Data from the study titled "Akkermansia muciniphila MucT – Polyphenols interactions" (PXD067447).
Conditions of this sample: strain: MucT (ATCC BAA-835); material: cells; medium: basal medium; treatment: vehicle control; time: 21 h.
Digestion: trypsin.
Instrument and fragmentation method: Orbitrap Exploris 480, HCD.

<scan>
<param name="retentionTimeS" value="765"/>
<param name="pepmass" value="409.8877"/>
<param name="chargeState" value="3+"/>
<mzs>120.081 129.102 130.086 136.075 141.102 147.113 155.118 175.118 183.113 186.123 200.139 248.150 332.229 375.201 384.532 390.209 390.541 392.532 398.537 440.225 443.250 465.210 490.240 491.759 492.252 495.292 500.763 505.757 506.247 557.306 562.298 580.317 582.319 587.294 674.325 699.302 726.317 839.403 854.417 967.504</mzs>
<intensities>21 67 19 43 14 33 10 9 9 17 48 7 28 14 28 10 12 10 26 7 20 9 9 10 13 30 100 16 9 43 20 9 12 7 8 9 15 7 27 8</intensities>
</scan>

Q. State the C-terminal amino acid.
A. K, that is, lysine.

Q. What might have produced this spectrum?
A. NLDRFSYGKK, firm

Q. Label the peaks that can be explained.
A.
120.081 F immonium
129.102 y1-H2O
130.086 y1-NH3
136.075 Y immonium
147.113 y1
186.123 GK internal
200.139 a2
248.150 y4^2+
332.229 y3
443.250 y7^2+
491.759 y8-H2O^2+
492.252 y8-NH3^2+
495.292 y4
500.763 y8^2+
557.306 y9^2+
582.319 y5